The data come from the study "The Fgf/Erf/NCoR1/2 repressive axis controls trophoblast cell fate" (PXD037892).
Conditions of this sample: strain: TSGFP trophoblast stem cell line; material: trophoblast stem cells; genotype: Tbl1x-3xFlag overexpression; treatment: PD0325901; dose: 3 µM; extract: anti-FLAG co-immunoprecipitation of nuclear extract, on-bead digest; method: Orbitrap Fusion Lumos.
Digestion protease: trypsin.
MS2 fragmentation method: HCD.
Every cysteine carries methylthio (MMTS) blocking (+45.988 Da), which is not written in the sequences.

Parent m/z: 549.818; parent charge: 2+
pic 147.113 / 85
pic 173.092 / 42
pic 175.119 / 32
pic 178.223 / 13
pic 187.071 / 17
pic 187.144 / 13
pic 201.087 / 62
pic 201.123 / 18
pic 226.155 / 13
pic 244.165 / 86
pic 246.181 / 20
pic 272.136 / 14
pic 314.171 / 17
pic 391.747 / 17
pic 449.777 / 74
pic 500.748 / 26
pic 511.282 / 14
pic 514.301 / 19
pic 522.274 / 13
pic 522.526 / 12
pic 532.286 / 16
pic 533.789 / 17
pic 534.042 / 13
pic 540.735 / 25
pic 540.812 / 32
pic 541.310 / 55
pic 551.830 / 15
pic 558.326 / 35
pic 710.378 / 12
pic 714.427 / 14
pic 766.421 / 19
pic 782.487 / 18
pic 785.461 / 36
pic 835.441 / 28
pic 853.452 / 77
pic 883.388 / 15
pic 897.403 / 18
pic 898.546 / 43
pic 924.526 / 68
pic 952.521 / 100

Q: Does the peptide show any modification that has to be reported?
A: No modifications to list.

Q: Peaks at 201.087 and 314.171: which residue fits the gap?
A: It works out to 113.084, which fits leucine or isoleucine (L/I) (residue mass 113.084).

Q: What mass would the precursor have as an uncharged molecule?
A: Applying (m/z − 1.00728) × 2 yields 1097.621 Da.

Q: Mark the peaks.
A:
ion	m/z
y1 +K	147.113
y2 +V	246.181
y6	558.326
y7 +R	714.427
y8 +A	785.461
y9 +L	898.546
y9 2+	449.777
y10 2+ +E	514.301
b2 +AE	201.087
b3 +L	314.171
b5 +AR	541.310
b8 +PGA	766.421
b9 +S	853.452
b10 +V	952.521
b9-H2O	835.441
a2	173.092
a10	924.526
precursor-H2O 2+	540.812

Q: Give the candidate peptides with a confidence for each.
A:
- AELARPGASVK - 0.99

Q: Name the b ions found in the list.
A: b2, b3, b5, b8, b9 and b10.

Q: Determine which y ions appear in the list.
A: y1, y2, y6, y7, y8, y9 and y10.

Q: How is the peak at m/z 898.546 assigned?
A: The m/z 898.546 peak is y9, meaning the last 9 residues (LARPGASVK), charge 1+.

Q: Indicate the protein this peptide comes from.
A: Anti-dectin-1 15E2 heavy chain (A0A097PUH2), residues 28 to 38; number of other genes with the same peptide: 18.